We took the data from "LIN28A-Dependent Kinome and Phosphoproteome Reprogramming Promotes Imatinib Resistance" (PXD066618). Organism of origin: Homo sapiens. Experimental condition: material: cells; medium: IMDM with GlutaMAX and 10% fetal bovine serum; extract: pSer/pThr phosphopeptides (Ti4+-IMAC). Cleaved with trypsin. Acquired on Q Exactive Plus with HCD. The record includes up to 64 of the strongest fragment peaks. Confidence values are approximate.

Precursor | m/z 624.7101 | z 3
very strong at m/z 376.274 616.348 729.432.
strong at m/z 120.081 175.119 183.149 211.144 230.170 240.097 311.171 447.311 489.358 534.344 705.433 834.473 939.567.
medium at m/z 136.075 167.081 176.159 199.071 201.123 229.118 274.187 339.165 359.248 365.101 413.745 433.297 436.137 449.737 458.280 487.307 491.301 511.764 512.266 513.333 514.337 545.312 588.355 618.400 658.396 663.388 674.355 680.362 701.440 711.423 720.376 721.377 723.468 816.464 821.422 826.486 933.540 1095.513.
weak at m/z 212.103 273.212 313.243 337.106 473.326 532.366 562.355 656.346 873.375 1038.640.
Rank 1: (tmt)-SLGEIPIVESEIK(tmt)
Match probability: 0.99
PTMs: a TMT 6/10/11-plex tag on the N-terminus and a TMT 6/10/11-plex tag on K13
Formula: C79[13C]8H148N16[15N]2O26
Calculated monoisotopic mass: 1871.1021 Da
Precursor mass error: +3.4 ppm
Intensity explained: 60%
Neutral mass: 1871.108 Da
Residues the ladder does not order: S1-G3
Interpreted peaks: 183.149 (int(IP-CO)), 201.123 (int(VE-CO)), 211.144 (int(IP)), 229.118 (int(VE)), 230.170 (tag ion), 359.248 (y1-NH3), 376.274 (y1), 487.307 (b3), 489.358 (y2), 588.355 (a4), 616.348 (b4), 618.400 (y3), 701.440 (a5), 705.433 (y4), 711.423 (b5-H2O), 729.432 (b5), 816.464 (y5-H2O), 826.486 (b6), 834.473 (y5), 933.540 (y6), 939.567 (b7), 1038.640 (b8)